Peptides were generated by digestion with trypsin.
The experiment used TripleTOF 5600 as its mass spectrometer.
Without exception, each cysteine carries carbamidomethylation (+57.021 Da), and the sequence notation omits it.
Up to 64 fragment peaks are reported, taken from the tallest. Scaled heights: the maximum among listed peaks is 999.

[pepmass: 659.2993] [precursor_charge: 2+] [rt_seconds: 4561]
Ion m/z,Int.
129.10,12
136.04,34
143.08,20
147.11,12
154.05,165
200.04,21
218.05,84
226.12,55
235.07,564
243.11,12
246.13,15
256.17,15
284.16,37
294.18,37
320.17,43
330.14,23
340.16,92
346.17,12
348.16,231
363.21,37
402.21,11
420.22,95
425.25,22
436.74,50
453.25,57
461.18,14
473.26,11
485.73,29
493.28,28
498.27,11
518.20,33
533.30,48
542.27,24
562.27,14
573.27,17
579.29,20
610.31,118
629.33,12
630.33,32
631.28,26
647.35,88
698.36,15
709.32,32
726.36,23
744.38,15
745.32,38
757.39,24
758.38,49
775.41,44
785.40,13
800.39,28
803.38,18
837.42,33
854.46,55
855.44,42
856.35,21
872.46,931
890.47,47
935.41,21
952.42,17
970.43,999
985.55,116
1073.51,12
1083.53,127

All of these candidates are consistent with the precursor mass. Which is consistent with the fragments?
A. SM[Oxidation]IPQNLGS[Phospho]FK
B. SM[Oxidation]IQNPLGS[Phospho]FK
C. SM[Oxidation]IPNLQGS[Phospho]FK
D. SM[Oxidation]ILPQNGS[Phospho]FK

Selected: A, SM[Oxidation]IPQNLGS[Phospho]FK.

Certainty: 99%
Fragment assignments: 147.11 y1, 294.18 y2, 461.18 y3, 518.20 y4, 631.28 y5, 745.32 y6, 970.43 y8, 485.73 y8²⁺, 1083.53 y9, 542.27 y9²⁺, 235.07 b2, 348.16 b3, 573.27 b5, 800.39 b7, 129.10 y1-H2O, 363.21 y3-H3PO4, 420.22 y4-H3PO4, 533.30 y5-H3PO4, 647.35 y6-H3PO4, 775.41 y7-H3PO4, 856.35 y7-NH3, 872.46 y8-H3PO4, 952.42 y8-H2O, 436.74 y8-H3PO4²⁺, 985.55 y9-H3PO4, 493.28 y9-H3PO4²⁺, 284.16 b3-CH4SO, 330.14 b3-H2O, 1073.51 b10-H3PO4, 320.17 a3, 610.31 p-H3PO4²⁺, 226.12 PQ internal, 340.16 PQN internal, 453.25 IPQN internal